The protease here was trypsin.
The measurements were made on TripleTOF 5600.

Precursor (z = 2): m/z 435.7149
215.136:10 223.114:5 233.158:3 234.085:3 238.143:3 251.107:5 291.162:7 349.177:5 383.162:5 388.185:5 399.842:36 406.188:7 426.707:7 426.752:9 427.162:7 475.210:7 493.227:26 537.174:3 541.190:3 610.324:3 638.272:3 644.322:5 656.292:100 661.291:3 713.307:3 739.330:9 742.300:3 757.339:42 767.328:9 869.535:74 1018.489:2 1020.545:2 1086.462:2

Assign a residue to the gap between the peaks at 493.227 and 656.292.
Gap of 163.065 observed, consistent with residue mass 163.063 for tyrosine (Y).

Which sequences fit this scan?
LTYSDSGK (prob. 99%)

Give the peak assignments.
- y6, 656.292
- y7, 757.339
- y5, 493.227
- b2, 215.136
- y7-18, 739.330
- y3, 291.162
- y4, 406.188
- p-18^2, 426.707
- y5-18, 475.210
- y4-18, 388.185
- y6-18, 638.272

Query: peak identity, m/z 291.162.
mz=291.162; ion=y3; description=the last 3 residues (SGK), charge 1+

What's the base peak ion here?
The peak at m/z 656.292 is assigned to y6, which represents the last 6 residues (YSDSGK), charge 1+.